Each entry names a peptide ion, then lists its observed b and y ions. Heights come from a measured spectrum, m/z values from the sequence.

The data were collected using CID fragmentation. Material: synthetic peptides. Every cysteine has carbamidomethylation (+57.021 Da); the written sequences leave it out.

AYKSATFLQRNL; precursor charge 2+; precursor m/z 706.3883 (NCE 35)
235.1077 2 b2
246.1448 1 y2
311.6634 3 b6^2
363.2027 5 b3
385.1976 2 b7^2
402.2459 17 y3
441.7396 2 b8^2
446.2560 2 y7^2
450.2347 11 b4
481.7745 2 y8^2
521.2719 15 b5
525.2905 2 y9^2
530.3045 26 y4
583.8195 27 b10^2
589.3380 96 y10^2
622.3195 14 b6
640.8409 50 b11^2
643.3886 31 y5
670.8697 17 y11^2
769.3879 10 b7
790.4570 33 y6
882.4720 12 b8
891.5047 49 y7
962.5418 43 y8
1010.5306 11 b9
1049.5739 100 y9
1166.6317 6 b10
1177.6688 7 y10

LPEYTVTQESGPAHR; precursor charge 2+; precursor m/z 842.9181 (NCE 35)
312.1779 8 y2
340.1867 5 b3
383.2150 1 y3
480.2677 19 y4
491.7387 4 y9^2
503.2500 7 b4
537.2892 35 y5
541.2729 3 y10^2
591.7968 4 y11^2
604.2977 7 b5
624.3212 50 y6
673.3284 29 y12^2
703.3661 15 b6
737.8497 22 y13^2
753.3638 41 y7
755.8622 5 b14^2
786.3761 85 y14^2
804.4138 7 b7
881.4224 33 y8
932.4724 10 b8
982.4701 100 y9
1061.5150 13 b9
1081.5385 39 y10
1148.5470 6 b10
1182.5862 40 y11
1205.5685 4 b11
1345.6495 14 y12
1373.6583 4 b13
1474.6921 9 y13
1510.7173 14 b14

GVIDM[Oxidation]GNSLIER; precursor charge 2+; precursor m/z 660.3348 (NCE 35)
270.1812 6 b3
304.1616 24 y2
366.2060 7 y6^2
385.2082 4 b4
417.2456 26 y3
468.2344 7 y8^2
525.7479 16 y9^2
530.3297 12 y4
532.2436 9 b5
582.2899 100 y10^2
589.2650 3 b6
617.3617 15 y5
631.8241 2 y11^2
703.3079 4 b7
731.4046 7 y6
788.4261 27 y7
790.3400 4 b8
903.4241 8 b9
935.4615 15 y8
1016.5081 12 b10
1050.4884 37 y9
1145.5507 5 b11
1163.5725 4 y10

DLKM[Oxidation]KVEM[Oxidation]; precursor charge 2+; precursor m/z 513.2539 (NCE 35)
166.0532 14 y1
229.1183 1 b2
252.6280 18 b4^2
295.0958 5 y2
357.2133 3 b3
366.2097 3 b6^2
394.1642 3 y3
399.1984 40 y6^2
430.7310 8 b7^2
455.7404 100 y7^2
504.2487 56 b4
522.2592 4 y4
632.3436 4 b5
669.2946 19 y5
731.4120 8 b6
797.3896 8 y6
860.4546 10 b7

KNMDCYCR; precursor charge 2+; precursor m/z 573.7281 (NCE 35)
175.1190 11 y1
243.1452 6 b2
245.1099 2 b4^2
335.1496 5 y2
374.1856 7 b3
387.1389 11 y5^2
452.6591 16 y6^2
486.6722 8 b7^2
489.2126 41 b4
498.2129 10 y3
509.6806 8 y7^2
649.2432 4 b5
658.2436 68 y4
773.2705 33 y5
812.3066 5 b6
904.3110 38 y6
972.3372 21 b7
1018.3539 100 y7

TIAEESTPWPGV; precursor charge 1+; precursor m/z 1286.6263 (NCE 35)
544.2613 7 b5
555.2925 100 y5
631.2933 4 b6
656.3402 13 y6
732.3410 13 b7
743.3723 14 y7
829.3938 7 b8
872.4149 4 y8
1001.4575 7 y9
1015.4731 92 b9
1072.4945 20 y10
1112.5259 4 b10
1169.5474 25 b11
1185.5786 4 y11

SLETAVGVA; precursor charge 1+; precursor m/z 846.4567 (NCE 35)
502.2508 5 b5
517.2980 1 y6
601.3192 17 b6
658.3406 15 b7
757.4091 100 b8

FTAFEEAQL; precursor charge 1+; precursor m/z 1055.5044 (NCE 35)
460.2402 2 y4
467.2289 3 b4
589.2828 3 y5
596.2715 9 b5
725.3141 20 b6
736.3512 6 y6
796.3512 52 b7
807.3883 8 y7
908.4360 7 y8
924.4098 100 b8

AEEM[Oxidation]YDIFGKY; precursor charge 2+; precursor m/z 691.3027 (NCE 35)
201.0870 3 b2
310.1761 12 y2
330.1296 6 b3
367.1976 58 y3
477.1650 13 b4
514.2660 100 y4
526.7415 1 y8^2
591.2628 34 y9^2
600.7657 11 b10^2
627.3501 20 y5
640.2283 18 b5
655.7841 6 y10^2
742.3770 24 y6
755.2552 25 b6
868.3393 68 b7
905.4404 26 y7
1015.4077 72 b8
1052.4757 17 y8
1072.4292 28 b9
1181.5183 25 y9
1200.5242 15 b10